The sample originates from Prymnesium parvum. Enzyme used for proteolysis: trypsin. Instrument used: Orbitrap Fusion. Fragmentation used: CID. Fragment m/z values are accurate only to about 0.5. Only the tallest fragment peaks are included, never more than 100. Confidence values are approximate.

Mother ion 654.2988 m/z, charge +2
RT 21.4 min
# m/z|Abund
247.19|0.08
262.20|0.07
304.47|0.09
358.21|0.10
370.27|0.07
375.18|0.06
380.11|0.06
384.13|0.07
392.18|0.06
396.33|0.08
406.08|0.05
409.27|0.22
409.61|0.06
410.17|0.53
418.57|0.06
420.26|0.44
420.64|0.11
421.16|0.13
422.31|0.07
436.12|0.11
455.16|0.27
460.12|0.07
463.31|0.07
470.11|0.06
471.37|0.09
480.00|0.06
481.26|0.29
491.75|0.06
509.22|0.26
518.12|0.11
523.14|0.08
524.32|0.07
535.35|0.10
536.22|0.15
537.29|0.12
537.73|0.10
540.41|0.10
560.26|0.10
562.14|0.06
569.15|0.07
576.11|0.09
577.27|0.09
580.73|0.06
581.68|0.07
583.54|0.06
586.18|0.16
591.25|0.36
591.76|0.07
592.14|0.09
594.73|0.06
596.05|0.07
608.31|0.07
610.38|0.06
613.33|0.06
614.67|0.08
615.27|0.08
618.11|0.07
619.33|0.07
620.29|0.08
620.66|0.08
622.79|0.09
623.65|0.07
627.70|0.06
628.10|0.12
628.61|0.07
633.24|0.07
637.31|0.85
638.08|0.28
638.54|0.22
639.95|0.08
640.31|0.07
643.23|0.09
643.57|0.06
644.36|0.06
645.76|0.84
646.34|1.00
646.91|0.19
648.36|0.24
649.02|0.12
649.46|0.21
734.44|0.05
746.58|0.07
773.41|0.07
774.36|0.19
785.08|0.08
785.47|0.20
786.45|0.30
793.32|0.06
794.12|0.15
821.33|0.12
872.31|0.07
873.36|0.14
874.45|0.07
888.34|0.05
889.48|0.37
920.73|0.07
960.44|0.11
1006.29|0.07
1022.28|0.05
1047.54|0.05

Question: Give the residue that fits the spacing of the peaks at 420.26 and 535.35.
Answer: The step is 115.09; aspartate (D) has residue mass 115.03 and matches it.

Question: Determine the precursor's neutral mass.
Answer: 1306.583 Da. Working: subtract the proton mass 1.00728 from the m/z, then multiply by 2.

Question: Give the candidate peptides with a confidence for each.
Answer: FSNSSHIDASSR
Chance of being right: 0.99

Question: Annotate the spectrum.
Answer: y2 262.20; y4 420.26; b4 436.12; b5 523.14; y5 535.35; b6-NH3 643.23; precursor-H2O 2+ 645.76; y6 648.36; b7 773.41; y7 785.47; y8 872.31; b8 888.34

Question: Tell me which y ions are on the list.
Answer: y2, y4, y5, y6, y7 and y8.

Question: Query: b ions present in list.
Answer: b4, b5, b7 and b8.